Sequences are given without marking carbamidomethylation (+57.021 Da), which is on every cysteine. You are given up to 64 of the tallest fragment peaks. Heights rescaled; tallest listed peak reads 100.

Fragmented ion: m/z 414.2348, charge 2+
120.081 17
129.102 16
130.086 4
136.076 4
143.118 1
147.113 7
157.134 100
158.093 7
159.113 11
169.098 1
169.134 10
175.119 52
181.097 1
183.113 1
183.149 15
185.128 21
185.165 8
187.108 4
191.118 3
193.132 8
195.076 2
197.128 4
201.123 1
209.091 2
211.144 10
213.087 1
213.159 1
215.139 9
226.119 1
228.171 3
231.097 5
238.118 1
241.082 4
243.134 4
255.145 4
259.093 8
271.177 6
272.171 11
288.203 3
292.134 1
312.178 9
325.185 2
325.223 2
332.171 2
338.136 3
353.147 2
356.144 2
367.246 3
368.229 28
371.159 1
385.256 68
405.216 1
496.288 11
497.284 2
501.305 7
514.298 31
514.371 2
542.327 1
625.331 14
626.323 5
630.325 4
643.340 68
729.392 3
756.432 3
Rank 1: ALEEPIR
Reliability: 99%
Calculated mass: 826.4549 Da
Error: +0.2 ppm
Matched intensity: 74%
Cleavages seen: 6 of 6
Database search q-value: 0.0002
Source protein: Chaperonin GroEL (groEL, Q73NH7)
Position in protein: 447-453
Neutral mass: 826.455 Da
Annotated peaks: 157.134 a2 | 158.093 y1-NH3 | 175.119 y1 | 183.149 PI-CO internal | 185.128 b2 | 211.144 PI internal | 215.139 LE-CO internal | 231.097 EE-CO internal | 241.082 EE-H2O internal | 243.134 LE internal | 259.093 EE internal | 271.177 y2-NH3 | 288.203 y2 | 338.136 EEP-H2O internal | 356.144 EEP internal | 367.246 y3-H2O | 368.229 y3-NH3 | 385.256 y3 | 496.288 y4-H2O | 514.298 y4 | 625.331 y5-H2O | 643.340 y5 | 756.432 y6

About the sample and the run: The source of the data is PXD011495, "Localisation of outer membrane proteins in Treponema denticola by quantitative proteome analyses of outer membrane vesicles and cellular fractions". Source species: Treponema denticola ATCC 35405. The enzyme used for digestion was trypsin. MS/MS acquired on Q Exactive.